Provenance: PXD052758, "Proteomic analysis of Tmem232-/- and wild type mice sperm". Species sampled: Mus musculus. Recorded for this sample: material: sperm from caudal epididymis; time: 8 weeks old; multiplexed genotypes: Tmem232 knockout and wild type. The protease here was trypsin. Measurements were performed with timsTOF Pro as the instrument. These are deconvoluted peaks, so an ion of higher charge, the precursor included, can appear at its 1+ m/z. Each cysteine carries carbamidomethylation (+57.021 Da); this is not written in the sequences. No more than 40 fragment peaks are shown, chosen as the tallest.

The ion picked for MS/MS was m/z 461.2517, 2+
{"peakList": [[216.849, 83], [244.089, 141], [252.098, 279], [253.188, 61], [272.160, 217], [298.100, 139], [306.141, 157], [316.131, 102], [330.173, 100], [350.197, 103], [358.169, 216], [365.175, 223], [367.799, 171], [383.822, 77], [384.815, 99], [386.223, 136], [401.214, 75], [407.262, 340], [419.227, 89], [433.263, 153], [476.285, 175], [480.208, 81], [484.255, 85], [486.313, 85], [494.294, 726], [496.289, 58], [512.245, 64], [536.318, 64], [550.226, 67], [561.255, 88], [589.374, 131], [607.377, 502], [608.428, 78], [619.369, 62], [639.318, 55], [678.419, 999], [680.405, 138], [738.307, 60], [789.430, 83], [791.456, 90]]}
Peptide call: DQALSFLK - very high, 98%
Monoisotopic mass: 920.4967 Da | Error: -8.5 ppm | Cleavages seen: 4 of 7 | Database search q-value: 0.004 | Source protein: ADP/ATP translocase 1 (Slc25a4, P48962) | Protein positions: 3-10 | Organism: Mus musculus | Observed mass: 920.489 Da | Cleavage: one end was not made by the enzyme | Stretches of unproven order: D1-Q2, F6-K8
Peak labels: y6 (678.42); y4 (494.29); y5 (607.38); y3 (407.26); internal-ALS (272.16); y4-H2O (476.29); b2 (244.09); b3-NH3 (298.10); internal-ALSF (419.23)